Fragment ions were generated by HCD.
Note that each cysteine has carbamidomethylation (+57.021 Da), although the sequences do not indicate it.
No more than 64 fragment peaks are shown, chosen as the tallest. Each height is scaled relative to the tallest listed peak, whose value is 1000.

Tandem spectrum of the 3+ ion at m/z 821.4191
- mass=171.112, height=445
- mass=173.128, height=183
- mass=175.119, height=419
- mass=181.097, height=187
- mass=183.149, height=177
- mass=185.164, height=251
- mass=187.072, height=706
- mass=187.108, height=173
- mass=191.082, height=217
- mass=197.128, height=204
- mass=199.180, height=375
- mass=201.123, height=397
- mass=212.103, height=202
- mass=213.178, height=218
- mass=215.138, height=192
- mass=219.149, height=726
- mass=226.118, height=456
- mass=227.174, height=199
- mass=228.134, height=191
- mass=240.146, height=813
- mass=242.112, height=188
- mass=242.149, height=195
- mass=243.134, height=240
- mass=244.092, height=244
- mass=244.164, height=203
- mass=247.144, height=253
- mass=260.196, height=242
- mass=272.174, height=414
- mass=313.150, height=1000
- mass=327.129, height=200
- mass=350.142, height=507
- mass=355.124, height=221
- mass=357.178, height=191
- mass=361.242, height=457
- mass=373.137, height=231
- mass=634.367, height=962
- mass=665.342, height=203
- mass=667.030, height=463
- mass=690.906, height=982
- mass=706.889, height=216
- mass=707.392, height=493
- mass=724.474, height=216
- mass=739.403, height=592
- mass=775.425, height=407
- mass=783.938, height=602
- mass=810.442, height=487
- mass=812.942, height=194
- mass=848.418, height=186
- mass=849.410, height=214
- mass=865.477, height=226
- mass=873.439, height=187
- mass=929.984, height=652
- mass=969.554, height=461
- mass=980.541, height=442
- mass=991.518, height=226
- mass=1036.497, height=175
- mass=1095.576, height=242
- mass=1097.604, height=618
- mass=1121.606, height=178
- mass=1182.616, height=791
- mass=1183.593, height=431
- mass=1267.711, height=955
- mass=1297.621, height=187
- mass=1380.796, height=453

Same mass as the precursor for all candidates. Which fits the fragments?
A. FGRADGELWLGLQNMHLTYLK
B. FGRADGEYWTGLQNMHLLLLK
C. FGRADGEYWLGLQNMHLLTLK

Select C (FGRADGEYWLGLQNMHLLTLK). How many b and y ions match? 3 for A, 6 for B and 12 for C.

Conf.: very high
Annotation: 690.906 (y12²⁺), 634.367 (y11²⁺), 1267.711 (y11), 929.984 (y15²⁺), 1097.604 (y9), 783.938 (y13²⁺), 969.554 (y8), 361.242 (y3), 1380.796 (y12), 775.425 (y13-NH3²⁺), 244.092 (int ADG), 260.196 (y2), 373.137 (int ADGE), 865.477 (y14²⁺), 724.474 (y6)